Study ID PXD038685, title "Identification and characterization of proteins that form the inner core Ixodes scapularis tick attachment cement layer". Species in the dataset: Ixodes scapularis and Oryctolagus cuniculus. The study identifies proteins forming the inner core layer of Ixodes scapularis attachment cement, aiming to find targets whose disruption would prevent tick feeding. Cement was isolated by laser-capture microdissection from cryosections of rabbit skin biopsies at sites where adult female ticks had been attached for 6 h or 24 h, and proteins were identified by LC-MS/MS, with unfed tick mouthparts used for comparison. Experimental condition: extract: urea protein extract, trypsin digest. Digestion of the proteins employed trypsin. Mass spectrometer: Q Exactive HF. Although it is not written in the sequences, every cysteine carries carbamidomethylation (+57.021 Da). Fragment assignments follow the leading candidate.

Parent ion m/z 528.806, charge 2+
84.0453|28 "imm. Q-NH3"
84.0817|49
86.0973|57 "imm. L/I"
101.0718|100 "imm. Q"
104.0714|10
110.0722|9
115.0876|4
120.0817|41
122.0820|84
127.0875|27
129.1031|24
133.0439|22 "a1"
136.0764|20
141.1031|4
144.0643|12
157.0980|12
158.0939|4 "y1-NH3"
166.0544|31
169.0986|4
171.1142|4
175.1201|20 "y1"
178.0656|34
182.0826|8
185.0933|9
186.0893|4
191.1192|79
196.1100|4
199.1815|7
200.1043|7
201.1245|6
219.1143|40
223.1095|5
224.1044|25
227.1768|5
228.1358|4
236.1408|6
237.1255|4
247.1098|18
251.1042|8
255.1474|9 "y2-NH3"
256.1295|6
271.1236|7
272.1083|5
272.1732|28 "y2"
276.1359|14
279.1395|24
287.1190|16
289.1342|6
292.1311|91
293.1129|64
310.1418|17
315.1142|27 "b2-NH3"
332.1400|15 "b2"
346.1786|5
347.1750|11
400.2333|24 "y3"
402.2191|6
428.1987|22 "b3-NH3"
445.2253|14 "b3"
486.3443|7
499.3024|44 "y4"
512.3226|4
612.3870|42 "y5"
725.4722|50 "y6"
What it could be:
1. CK(carb)LLVQPR - 75%
2. (carb)-CKLLVQPR - 10%
The site of the modification is ambiguous.
Protein's organism: Ixodes scapularis | Measured neutral mass: 1055.597 Da